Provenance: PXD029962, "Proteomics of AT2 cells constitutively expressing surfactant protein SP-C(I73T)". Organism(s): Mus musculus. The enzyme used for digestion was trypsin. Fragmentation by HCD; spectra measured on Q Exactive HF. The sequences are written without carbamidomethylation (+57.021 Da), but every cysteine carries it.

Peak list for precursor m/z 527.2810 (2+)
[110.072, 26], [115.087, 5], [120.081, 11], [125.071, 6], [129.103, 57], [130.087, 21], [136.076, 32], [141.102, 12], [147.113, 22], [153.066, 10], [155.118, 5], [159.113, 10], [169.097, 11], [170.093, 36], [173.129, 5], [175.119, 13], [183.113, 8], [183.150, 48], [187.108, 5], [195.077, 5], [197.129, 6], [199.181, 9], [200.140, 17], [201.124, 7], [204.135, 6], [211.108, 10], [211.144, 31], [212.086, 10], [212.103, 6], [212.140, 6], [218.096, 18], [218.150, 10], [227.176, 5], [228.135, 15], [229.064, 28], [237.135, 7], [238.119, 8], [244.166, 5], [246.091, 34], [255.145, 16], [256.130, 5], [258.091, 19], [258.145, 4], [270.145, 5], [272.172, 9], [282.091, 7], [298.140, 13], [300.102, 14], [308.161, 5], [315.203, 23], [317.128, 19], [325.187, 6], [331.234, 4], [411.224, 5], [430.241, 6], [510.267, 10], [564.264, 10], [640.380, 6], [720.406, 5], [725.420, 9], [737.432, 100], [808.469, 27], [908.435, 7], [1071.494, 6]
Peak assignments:
175.119,y1
272.172,y2
430.241,y4
640.380,y6
737.432,y7
808.469,y8
246.091,b2
317.128,b3
255.145,y2-17
510.267,y5-17
720.406,y7-17
229.064,b2-17
300.102,b3-17
218.096,a2
238.119,PSA-18 internal
256.130,PSA internal
Possible identities: {"NMAPLPSAPR": 0.99}
Modified residues: none
Monoisotopic mass: 1052.5437 Da
Precursor mass error: +3.6 ppm
Bonds covered: 6 of 9
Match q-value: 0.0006
Source protein: Homeobox protein Nkx-2.1 (Nkx2-1, P50220)
Location: 152-161
Measured neutral mass: 1052.547 Da
Order not shown by the fragments: N1-M2, L5-P6, S7-A8